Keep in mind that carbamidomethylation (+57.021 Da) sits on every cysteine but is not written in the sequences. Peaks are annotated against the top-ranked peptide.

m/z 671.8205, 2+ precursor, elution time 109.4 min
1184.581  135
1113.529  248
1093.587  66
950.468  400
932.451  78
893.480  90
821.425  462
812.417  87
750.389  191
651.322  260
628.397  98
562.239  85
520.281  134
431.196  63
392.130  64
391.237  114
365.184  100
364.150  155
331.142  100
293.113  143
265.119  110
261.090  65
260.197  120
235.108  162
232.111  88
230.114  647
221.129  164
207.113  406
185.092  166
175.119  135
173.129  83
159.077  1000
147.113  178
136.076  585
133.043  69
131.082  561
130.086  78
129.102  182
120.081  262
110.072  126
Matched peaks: 147.113 y_1 +K; 260.197 y_2 +I; 391.237 y_3 +M; 520.281 y_4 +E; 651.322 y_5 +M; 750.389 y_6 +V; 821.425 y_7 +A; 950.468 y_8 +E; 1113.529 y_9 +Y; 1184.581 y_10 +A; 159.077 b_2 +SA; 230.114 b_3 +A; 129.102 y_1-H2O; 130.086 y_1-NH3; 932.451 y_8-H2O; 131.082 a_2; 207.113 int AY-CO; 235.108 int AY; 261.090 int ME; 265.119 int YE-CO; 293.113 int YE; 364.150 int AYE; 392.130 int MEM; 431.196 int EAVM; 136.076 imm. Y
Proposed sequence: SAAYEAVMEMIK, probability 0.99
Molecular formula: C58H95N13O19S2 | Theoretical neutral mass: 1341.6309 Da | Error: -3.3 ppm | Bonds covered: 10 of 11 | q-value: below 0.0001 | Protein match: Importin N-terminal domain-containing protein (NEMVEDRAFT_v1g182805, A7RWP4) | Location: 525-536 | Residues the ladder does not order: S1-A2

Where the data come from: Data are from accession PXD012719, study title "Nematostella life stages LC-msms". The sample was prepared from Nematostella vectensis. The proteins underwent trypsin digestion. Instrument and fragmentation method: Q Exactive, HCD.